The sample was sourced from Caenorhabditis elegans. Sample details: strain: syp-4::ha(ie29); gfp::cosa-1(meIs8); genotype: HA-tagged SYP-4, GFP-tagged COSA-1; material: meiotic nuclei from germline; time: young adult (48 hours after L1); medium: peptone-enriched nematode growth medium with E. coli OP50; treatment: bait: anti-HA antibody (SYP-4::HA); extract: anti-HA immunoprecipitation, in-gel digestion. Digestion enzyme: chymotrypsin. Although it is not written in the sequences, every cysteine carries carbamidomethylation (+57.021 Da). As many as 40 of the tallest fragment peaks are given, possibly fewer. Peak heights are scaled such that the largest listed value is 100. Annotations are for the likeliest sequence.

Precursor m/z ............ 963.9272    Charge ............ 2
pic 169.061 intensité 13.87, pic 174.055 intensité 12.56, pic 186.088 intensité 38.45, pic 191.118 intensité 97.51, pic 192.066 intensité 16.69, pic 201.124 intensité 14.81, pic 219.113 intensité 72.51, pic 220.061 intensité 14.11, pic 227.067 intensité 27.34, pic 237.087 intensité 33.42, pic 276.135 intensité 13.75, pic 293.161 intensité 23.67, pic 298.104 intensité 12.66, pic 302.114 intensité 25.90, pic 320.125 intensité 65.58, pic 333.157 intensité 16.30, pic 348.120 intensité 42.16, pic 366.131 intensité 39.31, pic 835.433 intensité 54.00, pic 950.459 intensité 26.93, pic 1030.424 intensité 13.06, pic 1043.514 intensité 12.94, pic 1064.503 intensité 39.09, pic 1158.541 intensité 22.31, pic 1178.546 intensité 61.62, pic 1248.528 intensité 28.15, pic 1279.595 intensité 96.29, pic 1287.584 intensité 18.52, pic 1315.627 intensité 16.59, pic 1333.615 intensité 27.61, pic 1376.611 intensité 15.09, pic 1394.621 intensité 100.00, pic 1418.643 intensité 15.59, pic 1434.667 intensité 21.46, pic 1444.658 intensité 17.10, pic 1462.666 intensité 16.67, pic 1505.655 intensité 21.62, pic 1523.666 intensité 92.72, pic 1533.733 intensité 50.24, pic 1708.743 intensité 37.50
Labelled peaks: 186.09 (int(GQ)), 191.12 (a2), 201.12 (int(TV)), 219.11 (b2), 237.09 (y1), 276.14 (b3), 333.16 (int(FGQ)), 348.12 (y2-H2O), 366.13 (y2), 835.43 (y6), 950.46 (y7), 1064.50 (y8), 1178.55 (y9), 1248.53 (b11), 1279.60 (y10), 1376.61 (y11-H2O), 1394.62 (y11), 1434.67 (a13), 1444.66 (b13-H2O), 1462.67 (b13), 1505.66 (y12-H2O), 1523.67 (y12), 1708.74 (y14)
Peptide call: AFGQEDTNNDRITVEW[+31.9898]
Estimated confidence: fairly high
Other candidates: none close
Chemical formula: C81H119N23O32 | Precursor mass error: +0.4 ppm | Matched intensity: 72% | Cleavages seen: 13 of 15 | Precursor neutral mass: 1925.840 Da | Residues whose order the peaks leave open: A1-F2, I12-T13